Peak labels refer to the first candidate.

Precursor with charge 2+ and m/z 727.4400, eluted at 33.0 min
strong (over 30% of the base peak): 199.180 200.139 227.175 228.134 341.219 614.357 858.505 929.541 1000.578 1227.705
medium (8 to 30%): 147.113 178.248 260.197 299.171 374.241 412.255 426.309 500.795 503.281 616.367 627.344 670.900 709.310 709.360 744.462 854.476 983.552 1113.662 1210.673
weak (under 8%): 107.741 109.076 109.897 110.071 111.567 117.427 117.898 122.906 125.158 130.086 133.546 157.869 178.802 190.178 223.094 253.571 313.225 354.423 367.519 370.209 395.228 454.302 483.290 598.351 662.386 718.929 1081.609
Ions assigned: {"y1 +K": 147.113, "y2 +L": 260.197, "y3 +N": 374.241, "y4 +E": 503.281, "y5 +L": 616.367, "y6 +K": 744.462, "y7 +N": 858.505, "y8 +A": 929.541, "y9 +A": 1000.578, "y9 2+": 500.795, "y10 +I": 1113.662, "y11 +N": 1227.705, "y11 2+": 614.357, "y12 2+ +I": 670.900, "b2 +II": 227.175, "b3 +N": 341.219, "b4 +I": 454.302, "y1-NH3": 130.086, "y5-H2O": 598.351, "y9-NH3": 983.552, "y11-NH3": 1210.673, "y12-NH3 2+": 662.386, "a2": 199.180, "a3": 313.225, "a4": 426.309, "precursor-NH3 2+": 718.929, "int IN-CO": 200.139, "int IN": 228.134, "int NIA": 299.171, "int NIAA": 370.209, "int INIA": 412.255}
Hits:
1. IINIAANKLENLK (99%)
Precursor mass error: -0.7 ppm; Intensity explained: 85%

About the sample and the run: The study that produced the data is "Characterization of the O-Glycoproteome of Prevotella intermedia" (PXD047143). Sample: Prevotella intermedia ATCC 25611 = DSM 20706. Sample details: strain: ATCC 25611. Proteins were proteolysed with trypsin. MS/MS acquired on Orbitrap Fusion Lumos.